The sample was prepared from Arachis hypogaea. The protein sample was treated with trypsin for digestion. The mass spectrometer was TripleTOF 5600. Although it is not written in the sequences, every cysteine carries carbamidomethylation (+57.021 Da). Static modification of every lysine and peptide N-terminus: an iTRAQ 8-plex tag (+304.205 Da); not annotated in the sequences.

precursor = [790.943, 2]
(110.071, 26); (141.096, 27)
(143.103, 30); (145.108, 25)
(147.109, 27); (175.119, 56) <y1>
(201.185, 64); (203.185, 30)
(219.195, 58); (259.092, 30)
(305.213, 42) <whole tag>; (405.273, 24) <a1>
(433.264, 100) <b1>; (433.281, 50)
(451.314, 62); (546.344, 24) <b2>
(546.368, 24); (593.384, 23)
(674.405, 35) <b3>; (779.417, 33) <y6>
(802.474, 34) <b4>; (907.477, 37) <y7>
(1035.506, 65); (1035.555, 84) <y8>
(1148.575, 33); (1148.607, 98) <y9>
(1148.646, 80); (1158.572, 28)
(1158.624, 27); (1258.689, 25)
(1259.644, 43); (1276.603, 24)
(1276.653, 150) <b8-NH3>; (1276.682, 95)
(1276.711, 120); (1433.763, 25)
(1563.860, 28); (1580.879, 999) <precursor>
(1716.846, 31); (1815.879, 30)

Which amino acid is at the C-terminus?
Arginine, symbol R.

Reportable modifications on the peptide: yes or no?
The answer is no.

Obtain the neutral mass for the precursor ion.
Subtract 1.00728 from the m/z and multiply the result by 2: 1579.871 Da.

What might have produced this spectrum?
QIQQMVNFIR
Confidence in the match: near certain

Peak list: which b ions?
b1, b2, b3 and b4.

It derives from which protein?
V-type proton ATPase subunit E (Ahy_B09g095480, A0A444XE77), residues 9 to 18; it is shared, with other genes numbering 1.

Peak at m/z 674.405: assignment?
The peak at m/z 674.405 is assigned to b3, which represents the first 3 residues (QIQ), charge 1+.